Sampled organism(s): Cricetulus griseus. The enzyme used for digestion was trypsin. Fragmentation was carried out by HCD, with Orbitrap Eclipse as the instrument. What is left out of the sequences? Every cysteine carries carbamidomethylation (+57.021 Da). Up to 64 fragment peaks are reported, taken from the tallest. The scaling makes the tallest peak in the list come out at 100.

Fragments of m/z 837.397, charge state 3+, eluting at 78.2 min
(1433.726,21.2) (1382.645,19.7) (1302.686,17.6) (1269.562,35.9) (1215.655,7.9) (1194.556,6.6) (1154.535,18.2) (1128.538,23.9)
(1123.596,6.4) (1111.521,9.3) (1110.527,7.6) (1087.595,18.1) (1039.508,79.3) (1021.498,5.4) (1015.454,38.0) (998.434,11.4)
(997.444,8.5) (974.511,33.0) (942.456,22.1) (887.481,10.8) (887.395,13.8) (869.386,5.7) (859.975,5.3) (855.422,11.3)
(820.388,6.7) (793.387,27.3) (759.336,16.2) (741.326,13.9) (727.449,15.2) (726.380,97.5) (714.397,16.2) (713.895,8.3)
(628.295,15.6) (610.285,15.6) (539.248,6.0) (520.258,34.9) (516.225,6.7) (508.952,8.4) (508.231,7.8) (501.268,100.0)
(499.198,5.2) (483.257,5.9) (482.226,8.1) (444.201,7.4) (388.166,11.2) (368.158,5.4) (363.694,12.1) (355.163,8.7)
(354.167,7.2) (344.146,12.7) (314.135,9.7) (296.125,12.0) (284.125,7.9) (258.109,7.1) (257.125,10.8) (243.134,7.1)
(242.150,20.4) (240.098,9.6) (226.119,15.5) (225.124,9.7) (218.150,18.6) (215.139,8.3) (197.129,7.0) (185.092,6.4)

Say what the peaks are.
218.15: y2 +AK | 501.27: y5 +PGE | 726.38: y7 +PQ | 363.69: y7²⁺ | 855.42: y8 +E | 942.46: y9 +S | 1039.51: y10 +P | 520.26: y10²⁺ | 1154.54: y11 +D | 1269.56: y12 +D | 1382.65: y13 +L | 243.13: b2 +EL | 628.30: b5 +EQQ | 759.34: b6 +M | 887.40: b7 +Q | 1015.45: b8 +Q | 1128.54: b9 +I | 483.26: y5-H2O | 1021.50: y10-H2O | 225.12: b2-H2O | 354.17: b3-H2O | 482.23: b4-H2O | 610.29: b5-H2O | 741.33: b6-H2O | 869.39: b7-H2O | 997.44: b8-H2O | 998.43: b8-NH3 | 1110.53: b9-H2O | 1111.52: b9-NH3 | 215.14: a2 | 185.09: internal-PS | 226.12: internal-PQ | 240.10: internal-EQ-H2O | 257.13: internal-QQ | 258.11: internal-EQ | 284.13: internal-PGE | 296.13: internal-PSE-H2O | 314.14: internal-PSE | 344.15: internal-LDD | 355.16: internal-EPQ | 388.17: internal-QQM | 516.23: internal-QQMQ | 539.25: internal-PSEPQ

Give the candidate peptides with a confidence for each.
ELEQQMQQILDDPSEPQPGEAK
P(correct): 99%
Apparently also in the isolation window: LQMSQLSCPITALGR [z=2] - 242.15: b2 | 727.45: y7 | 887.48: y8 | 974.51: y9 | 1087.60: y10 | 1215.66: y11 | 1302.69: y12 | 1433.73: y13